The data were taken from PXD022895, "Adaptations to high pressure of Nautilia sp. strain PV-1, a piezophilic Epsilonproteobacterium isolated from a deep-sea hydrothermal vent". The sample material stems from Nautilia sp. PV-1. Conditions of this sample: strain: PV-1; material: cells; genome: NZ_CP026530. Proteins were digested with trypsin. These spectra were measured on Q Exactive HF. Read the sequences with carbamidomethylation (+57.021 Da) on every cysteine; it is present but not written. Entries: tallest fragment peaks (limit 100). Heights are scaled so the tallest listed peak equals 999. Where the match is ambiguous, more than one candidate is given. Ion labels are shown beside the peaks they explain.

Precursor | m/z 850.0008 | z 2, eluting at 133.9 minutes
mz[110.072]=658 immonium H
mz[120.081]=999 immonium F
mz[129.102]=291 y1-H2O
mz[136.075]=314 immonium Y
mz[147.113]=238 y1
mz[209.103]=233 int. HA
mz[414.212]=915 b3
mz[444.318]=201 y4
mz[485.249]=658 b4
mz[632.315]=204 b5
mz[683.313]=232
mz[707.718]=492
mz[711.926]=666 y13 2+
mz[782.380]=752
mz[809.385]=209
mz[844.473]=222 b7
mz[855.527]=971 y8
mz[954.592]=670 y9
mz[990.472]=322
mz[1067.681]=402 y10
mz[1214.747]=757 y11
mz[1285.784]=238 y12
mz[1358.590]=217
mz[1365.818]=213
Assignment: IYHAFIVPNSIIAIK (prob. 99%)
PTMs: none
Molecular formula: C83H131N19O19
Precursor error: +0.1 ppm
Bond coverage: 8 of 14
Measured neutral mass: 1697.987 Da
Residues whose order the peaks leave open: I1-Y2, P8-I11, I12-I14